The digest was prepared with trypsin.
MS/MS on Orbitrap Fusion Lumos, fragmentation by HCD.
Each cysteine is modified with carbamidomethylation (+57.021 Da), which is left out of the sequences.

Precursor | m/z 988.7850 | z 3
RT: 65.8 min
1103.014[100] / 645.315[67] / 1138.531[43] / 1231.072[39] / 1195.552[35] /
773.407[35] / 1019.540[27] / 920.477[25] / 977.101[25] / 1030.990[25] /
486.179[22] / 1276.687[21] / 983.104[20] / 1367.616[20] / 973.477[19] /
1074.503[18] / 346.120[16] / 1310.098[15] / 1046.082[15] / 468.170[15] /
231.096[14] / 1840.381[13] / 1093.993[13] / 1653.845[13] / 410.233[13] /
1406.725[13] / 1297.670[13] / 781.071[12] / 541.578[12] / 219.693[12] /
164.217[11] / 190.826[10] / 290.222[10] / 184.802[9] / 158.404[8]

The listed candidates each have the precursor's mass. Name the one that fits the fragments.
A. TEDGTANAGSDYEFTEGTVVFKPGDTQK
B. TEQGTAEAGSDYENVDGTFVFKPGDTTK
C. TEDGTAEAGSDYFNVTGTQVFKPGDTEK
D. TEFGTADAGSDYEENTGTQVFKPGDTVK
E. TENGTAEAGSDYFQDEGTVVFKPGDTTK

A, that is, TEDGTANAGSDYEFTEGTVVFKPGDTQK. Matching b and y ions: 17 for A, 3 for B, 6 for C, 3 for D and 2 for E.

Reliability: 0.99
What each peak is:
* 1103.014 = y20++
* 645.315 = y6
* 1138.531 = y21++
* 1231.072 = y23++
* 1195.552 = y22++
* 773.407 = y7
* 1019.540 = y9
* 920.477 = y8
* 1030.990 = y18++
* 486.179 = b5-H2O
* 1276.687 = y12
* 983.104 = prec-NH3+++
* 1367.616 = y26++
* 973.477 = y17++
* 1074.503 = y19++
* 346.120 = b3
* 1310.098 = y25++
* 231.096 = b2
* 1653.845 = y15